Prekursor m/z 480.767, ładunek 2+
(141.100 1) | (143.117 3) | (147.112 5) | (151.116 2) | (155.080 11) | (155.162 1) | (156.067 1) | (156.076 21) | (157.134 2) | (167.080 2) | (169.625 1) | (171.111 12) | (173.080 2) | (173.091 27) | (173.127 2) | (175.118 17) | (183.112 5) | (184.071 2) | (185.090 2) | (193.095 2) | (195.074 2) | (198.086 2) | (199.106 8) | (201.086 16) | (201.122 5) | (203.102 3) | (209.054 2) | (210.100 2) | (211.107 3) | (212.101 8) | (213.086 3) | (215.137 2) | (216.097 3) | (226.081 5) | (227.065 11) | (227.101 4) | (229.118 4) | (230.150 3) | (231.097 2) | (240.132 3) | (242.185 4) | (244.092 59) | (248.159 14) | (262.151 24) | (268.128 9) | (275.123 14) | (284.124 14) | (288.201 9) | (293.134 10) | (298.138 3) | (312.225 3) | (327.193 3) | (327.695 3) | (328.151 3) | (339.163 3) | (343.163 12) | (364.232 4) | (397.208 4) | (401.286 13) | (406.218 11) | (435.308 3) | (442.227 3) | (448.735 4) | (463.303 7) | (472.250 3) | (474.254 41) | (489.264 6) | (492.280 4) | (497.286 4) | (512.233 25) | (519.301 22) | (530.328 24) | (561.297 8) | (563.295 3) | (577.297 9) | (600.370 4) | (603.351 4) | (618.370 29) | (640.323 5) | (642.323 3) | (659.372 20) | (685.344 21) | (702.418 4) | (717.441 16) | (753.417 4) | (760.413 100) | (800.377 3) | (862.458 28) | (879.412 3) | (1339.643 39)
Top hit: DQVVILHH
Certainty: 0.99
Modifications: none; Elemental formula: C43H69N13O12; Monoisotopic mass: 959.5189 Da; Intensity explained: 26%; Bond coverage: 6 of 7; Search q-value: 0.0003; Source protein: RNA cytidine acetyltransferase (NAT10, Q9H0A0); Organism: Homo sapiens; Measured neutral mass: 959.519 Da
Matched peaks: y1 156.076 | y2 293.134 | y3 406.218 | y4 519.301 | y5 618.370 | y6 717.441 | b2 244.092 | b3 343.163 | b4 442.227 | y2-H2O 275.123 | b2-H2O 226.081 | b2-NH3 227.065 | a2 216.097 | prec-NH3++ 472.250 | int VVI 312.225 | int ILH 364.232 | int VILH 463.303

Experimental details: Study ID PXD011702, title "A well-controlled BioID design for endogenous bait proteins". The sample under study is from Homo sapiens. Conditions of this sample: strain: HCT116; material: cells; treatment: doxorubicin and biotin; dose: doxorubicin 1 µM; biotin 50 µM; time: 24 h; medium: McCoy's 5A with dialyzed FBS; extract: streptavidin enrichment of biotinylated proteins. The proteins were cleaved with trypsin. Instrument for these spectra: Q Exactive. Fragments with a clear isotope pattern were recalculated as singly charged ions.